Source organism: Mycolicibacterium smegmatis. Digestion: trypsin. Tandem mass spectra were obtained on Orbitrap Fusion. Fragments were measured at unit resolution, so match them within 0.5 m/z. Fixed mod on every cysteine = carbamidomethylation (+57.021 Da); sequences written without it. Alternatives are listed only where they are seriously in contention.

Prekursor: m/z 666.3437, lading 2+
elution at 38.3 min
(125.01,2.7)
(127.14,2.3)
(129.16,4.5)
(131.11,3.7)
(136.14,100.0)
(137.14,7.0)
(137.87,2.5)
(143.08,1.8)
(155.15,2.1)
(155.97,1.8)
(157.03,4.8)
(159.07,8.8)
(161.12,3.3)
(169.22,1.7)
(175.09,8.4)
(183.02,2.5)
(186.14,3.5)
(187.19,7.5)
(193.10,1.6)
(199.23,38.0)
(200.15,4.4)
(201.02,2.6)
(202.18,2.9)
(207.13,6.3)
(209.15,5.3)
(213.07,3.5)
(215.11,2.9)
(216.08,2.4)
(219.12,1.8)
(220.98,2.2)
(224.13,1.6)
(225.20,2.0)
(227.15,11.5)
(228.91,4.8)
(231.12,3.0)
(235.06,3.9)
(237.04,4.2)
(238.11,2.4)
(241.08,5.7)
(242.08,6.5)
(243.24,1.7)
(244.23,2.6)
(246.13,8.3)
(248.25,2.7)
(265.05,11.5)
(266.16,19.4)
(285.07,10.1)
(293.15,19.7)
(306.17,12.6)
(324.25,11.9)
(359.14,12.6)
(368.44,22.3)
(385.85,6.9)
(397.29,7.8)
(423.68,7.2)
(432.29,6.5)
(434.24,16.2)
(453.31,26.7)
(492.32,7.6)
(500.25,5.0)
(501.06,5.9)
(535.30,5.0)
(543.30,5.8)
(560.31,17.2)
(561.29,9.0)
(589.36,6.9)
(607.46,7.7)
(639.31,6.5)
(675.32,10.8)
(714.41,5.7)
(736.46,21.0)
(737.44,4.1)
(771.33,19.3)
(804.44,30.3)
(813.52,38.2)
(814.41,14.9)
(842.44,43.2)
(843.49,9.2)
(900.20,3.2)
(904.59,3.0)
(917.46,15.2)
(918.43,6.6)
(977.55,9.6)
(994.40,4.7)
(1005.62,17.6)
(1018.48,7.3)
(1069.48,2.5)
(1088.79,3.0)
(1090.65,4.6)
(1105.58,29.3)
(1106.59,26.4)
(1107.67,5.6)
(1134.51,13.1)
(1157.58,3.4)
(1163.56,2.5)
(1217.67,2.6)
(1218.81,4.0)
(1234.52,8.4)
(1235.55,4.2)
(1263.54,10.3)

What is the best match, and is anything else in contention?
* LLSTIEDQGEAR	0.99

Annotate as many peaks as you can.
199.23,a2
804.44,y7
1105.58,y10
560.31,y5
917.46,y8
227.15,b2
675.32,y6
175.09,y1
246.13,y2
397.29,b4-H2O
1018.48,y9
918.43,y8+i
432.29,y4
639.31,b6-H2O
543.30,y5-NH3
209.15,b2-H2O
1157.58,b11
1069.48,b10-NH3